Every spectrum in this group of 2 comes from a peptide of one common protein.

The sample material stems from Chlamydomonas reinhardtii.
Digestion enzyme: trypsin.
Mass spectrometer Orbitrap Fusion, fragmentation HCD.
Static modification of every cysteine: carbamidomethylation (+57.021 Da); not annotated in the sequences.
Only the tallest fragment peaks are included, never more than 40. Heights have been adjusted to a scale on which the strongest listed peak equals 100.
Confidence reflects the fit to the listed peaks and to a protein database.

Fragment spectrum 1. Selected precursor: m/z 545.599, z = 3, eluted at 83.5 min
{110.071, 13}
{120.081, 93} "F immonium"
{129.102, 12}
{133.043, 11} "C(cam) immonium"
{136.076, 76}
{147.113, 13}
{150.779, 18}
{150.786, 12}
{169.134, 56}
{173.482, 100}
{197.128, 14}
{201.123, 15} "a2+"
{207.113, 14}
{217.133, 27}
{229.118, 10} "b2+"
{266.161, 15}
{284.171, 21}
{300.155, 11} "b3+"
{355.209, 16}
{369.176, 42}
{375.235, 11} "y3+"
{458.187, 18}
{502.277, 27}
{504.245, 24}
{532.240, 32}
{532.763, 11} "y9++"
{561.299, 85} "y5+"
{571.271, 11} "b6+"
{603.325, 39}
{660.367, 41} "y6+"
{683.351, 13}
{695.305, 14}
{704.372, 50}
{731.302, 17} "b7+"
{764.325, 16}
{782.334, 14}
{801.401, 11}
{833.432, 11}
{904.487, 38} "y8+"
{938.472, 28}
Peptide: LDAEAACPFVGESLR
Estimated probability: 99%

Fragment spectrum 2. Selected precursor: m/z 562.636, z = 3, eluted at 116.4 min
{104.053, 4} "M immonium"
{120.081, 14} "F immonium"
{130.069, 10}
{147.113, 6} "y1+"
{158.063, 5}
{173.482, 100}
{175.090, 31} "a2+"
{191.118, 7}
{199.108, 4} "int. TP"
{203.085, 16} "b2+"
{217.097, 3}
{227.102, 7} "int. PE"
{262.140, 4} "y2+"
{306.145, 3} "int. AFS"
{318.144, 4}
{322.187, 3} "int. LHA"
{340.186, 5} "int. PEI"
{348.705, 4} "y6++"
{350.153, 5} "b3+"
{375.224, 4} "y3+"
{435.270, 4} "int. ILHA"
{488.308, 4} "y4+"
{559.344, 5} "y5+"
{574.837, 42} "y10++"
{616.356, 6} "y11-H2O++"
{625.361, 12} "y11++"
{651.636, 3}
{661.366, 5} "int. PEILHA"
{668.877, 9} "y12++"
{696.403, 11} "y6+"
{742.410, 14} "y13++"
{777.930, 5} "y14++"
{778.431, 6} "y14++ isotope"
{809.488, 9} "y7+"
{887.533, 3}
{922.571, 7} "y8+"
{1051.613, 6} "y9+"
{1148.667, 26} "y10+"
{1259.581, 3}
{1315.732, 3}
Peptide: MAFSTPEILHALLDK
Estimated probability: 99%

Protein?
Uroporphyrinogen decarboxylase (CHLRE_11g467700v5, A8JC21).

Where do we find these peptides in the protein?
LDAEAACPFVGESLR (154-168), MAFSTPEILHALLDK (209-223).

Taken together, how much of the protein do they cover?
Coverage = 30/390 residues = 8%.